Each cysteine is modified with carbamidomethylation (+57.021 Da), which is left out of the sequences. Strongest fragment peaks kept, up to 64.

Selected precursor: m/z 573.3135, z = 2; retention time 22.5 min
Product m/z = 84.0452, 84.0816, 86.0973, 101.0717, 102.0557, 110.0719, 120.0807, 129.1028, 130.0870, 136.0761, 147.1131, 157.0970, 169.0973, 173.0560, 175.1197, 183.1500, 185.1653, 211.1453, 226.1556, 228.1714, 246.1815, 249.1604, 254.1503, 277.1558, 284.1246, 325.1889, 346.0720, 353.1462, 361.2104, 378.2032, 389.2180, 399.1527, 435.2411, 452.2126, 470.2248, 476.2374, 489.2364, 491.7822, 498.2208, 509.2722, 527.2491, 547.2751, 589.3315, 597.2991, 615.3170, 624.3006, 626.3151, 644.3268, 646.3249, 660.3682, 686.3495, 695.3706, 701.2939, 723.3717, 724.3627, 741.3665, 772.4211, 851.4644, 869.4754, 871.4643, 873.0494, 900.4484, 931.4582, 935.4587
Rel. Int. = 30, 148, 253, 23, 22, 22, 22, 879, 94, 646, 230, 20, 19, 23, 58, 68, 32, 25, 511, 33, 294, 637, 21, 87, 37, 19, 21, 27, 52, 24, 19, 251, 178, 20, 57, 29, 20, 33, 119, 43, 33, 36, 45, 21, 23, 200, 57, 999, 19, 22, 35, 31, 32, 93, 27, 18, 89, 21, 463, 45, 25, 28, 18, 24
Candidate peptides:
1) YLPKPADDVK, probability 99%
Mods: none; Molecular formula: C53H84N12O16; Theoretical neutral mass: 1144.6128 Da; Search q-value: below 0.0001; Protein: NADH-cytochrome b5 reductase (FUG_LOCUS245042, A0A2H3FXS3); Species: Gibberella zeae; Precursor neutral mass: 1144.612 Da; Residues whose order the peaks leave open: none
Ion assignments:
84.0816: imm. K-NH3
86.0973: imm. L/I
129.1028: y1-H2O
130.0870: y1-NH3
136.0761: imm. Y
147.1131: y1
169.0973: internal PA
183.1500: internal LP-CO
211.1453: internal LP
226.1556: internal PK
228.1714: y2-H2O
246.1815: y2
249.1604: a2
277.1558: b2
284.1246: internal PAD
361.2104: y3
378.2032: y7-NH3(2+)
399.1527: internal PADD
435.2411: y8(2+)
476.2374: y4
491.7822: y9(2+)
498.2208: internal PADDV
509.2722: internal PKPAD
547.2751: y5
624.3006: internal PKPADD
626.3151: y6-H2O
644.3268: y6
772.4211: y7
851.4644: y8-H2O
869.4754: y8
900.4484: b8

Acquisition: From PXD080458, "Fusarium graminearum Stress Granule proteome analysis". Biological source: Fusarium graminearum. The sample: extract: stress granule-enriched fraction. The proteins underwent trypsin digestion. Acquisition was done on Q Exactive.